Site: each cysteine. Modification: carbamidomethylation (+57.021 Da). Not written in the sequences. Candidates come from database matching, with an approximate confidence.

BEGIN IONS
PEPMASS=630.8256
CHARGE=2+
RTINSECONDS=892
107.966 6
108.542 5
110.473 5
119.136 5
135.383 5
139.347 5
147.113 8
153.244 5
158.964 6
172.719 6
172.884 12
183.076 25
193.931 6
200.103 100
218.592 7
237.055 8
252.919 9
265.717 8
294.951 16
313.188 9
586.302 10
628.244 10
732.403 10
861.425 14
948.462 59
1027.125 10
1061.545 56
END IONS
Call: AQLSEQESQLK [strong, 90%]
Mods: none
Molecular formula: C52H89N15O21
Calculated monoisotopic mass: 1259.6357 Da
Precursor error: +0.7 ppm
Matched intensity: 66%
Cleavages seen: 4 of 10
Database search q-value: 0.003
Protein's organism: Xenopus laevis
Stretches of unproven order: A1-Q2, E5-L10
Peak identities: {"147.11": "y1", "183.08": "b2-NH3", "200.10": "b2", "313.19": "b3", "586.30": "y10-H2O^2", "861.43": "y7", "948.46": "y8", "1061.55": "y9"}

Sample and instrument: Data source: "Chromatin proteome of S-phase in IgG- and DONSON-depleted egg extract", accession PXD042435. Origin (species): Xenopus laevis. Sample details: material: egg extract replicating chromatin; fraction: band 03. Cleaved with trypsin. Which instrument? Orbitrap Fusion Lumos.